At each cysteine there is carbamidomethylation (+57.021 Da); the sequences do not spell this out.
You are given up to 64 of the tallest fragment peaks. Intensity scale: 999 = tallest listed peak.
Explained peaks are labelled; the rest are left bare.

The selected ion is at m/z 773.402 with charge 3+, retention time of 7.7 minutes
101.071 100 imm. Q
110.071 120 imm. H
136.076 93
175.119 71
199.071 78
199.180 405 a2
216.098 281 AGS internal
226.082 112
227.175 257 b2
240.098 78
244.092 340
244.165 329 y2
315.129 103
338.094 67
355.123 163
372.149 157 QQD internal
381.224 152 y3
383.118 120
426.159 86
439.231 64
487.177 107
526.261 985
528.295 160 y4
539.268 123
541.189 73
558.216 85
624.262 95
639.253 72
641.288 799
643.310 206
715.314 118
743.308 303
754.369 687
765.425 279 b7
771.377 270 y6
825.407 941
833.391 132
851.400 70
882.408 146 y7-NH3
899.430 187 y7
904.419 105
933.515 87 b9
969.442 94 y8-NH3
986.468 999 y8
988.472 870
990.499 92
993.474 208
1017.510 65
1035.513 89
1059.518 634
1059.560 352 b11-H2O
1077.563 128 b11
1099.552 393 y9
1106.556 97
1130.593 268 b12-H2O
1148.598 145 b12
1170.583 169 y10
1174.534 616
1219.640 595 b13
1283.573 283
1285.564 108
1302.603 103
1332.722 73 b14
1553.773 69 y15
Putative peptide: IILNSHSPAGSAAISQQDFHPK (0.99)
Formula: C102H160N30O32 | Theoretical neutral mass: 2317.1815 Da | Share of listed intensity explained: 40% | Observed mass: 2317.184 Da | Order taken from the database: L3-S7, P8-A9, G10-S11, Q17-D18, P21-K22

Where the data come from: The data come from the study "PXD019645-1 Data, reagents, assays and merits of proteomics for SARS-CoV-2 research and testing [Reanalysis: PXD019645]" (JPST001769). Proteins were proteolysed with trypsin. For these measurements the instrument was Orbitrap Fusion Lumos.